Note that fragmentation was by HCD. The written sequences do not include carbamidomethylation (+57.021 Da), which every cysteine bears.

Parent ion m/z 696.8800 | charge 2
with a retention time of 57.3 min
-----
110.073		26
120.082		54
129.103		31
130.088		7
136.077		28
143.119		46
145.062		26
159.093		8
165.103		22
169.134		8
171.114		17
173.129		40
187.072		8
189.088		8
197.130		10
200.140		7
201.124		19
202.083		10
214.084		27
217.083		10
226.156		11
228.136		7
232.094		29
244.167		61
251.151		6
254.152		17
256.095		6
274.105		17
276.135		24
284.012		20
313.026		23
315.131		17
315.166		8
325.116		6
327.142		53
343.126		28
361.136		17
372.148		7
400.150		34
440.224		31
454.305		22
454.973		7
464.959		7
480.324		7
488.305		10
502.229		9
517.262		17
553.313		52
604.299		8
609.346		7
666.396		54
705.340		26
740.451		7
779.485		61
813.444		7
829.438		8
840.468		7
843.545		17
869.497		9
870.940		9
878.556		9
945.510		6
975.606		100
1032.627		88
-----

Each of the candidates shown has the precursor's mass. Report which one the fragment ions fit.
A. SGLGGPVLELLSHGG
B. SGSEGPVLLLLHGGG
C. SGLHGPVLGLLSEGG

Answer B: SGSEGPVLLLLHGGG.

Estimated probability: 99%
Assigned peaks: {"imm(H)": 110.073, "b2": 145.062, "int PV-CO": 169.134, "int EG": 187.072, "int SE-CO": 189.088, "int PV": 197.130, "b3-H2O": 214.084, "int SE": 217.083, "b3": 232.094, "int LH": 251.151, "int GPV": 254.152, "int GSE-H2O": 256.095, "int GSE": 274.105, "y4": 327.142, "b4-H2O": 343.126, "b4": 361.136, "b5-H2O": 400.150, "y5": 440.224, "y10^2": 488.305, "y6": 553.313, "y7": 666.396, "y8": 779.485, "y9": 878.556, "y10": 975.606, "y11": 1032.627}